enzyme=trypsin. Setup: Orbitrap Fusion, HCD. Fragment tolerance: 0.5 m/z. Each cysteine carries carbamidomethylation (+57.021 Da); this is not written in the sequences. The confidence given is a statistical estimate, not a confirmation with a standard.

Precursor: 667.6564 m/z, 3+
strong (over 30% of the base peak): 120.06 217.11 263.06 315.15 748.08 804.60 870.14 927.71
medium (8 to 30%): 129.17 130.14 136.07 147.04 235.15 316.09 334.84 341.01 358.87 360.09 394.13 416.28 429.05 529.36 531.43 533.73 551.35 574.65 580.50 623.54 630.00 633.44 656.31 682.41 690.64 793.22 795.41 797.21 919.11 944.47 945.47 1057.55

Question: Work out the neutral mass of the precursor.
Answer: 1999.947 Da, where the mass equals 3 times (m/z − 1.00728).

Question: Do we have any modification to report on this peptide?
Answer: Modifications to report: none.

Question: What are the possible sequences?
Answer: FDMLNDHAIYLHDTPAK
Reliability: firm

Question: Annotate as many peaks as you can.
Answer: [(147.04, "y1"), (315.15, "y3"), (416.28, "y4"), (334.84, "y6(2+)"), (633.44, "y11(2+)"), (690.64, "y12(2+)"), (748.08, "y13(2+)"), (804.60, "y14(2+)"), (870.14, "y15(2+)"), (580.50, "y15(3+)"), (927.71, "y16(2+)"), (263.06, "b2"), (394.13, "b3"), (793.22, "b13(2+)"), (129.17, "y1-H2O"), (795.41, "y14-H2O(2+)"), (235.15, "a2"), (529.36, "b9(2+) or y9(2+)"), (919.11, "b16-H2O(2+) or y16-NH3(2+)"), (944.47, "y8 or b8"), (1057.55, "y9 or b9"), (120.06, "Imm-F"), (136.07, "Imm-Y")]

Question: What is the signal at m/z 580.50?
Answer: It is y15(3+) at m/z 580.50: the last 15 residues (MLNDHAIYLHDTPAK), charge 3+.